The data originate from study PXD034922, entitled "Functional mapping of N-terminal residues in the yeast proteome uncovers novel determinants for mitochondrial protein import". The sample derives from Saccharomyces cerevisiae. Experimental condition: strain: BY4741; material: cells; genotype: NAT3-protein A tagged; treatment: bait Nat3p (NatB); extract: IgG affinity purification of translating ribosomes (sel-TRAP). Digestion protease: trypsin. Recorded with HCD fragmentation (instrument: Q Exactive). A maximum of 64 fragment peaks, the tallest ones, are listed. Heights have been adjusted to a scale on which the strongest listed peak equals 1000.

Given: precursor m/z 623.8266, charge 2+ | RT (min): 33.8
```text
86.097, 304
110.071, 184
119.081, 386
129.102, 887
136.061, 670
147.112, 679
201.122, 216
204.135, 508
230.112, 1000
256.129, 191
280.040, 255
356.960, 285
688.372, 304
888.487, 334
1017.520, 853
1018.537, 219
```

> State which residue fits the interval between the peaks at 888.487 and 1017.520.
The residue matching the gap of 129.033 is glutamate (E), residue mass 129.043.

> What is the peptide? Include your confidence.
1) TQESIFSHIGK (0.99)

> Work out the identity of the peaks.
  230.112 b2
  129.102 y1-18
  1017.520 y9
  147.112 y1
  204.135 y2
  888.487 y8
  86.097 imm L/I
  688.372 y6
  201.122 int. SI
  110.071 imm H

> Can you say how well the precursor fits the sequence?
Referenced to the computed m/z of 623.8250, the error is +2.6 ppm.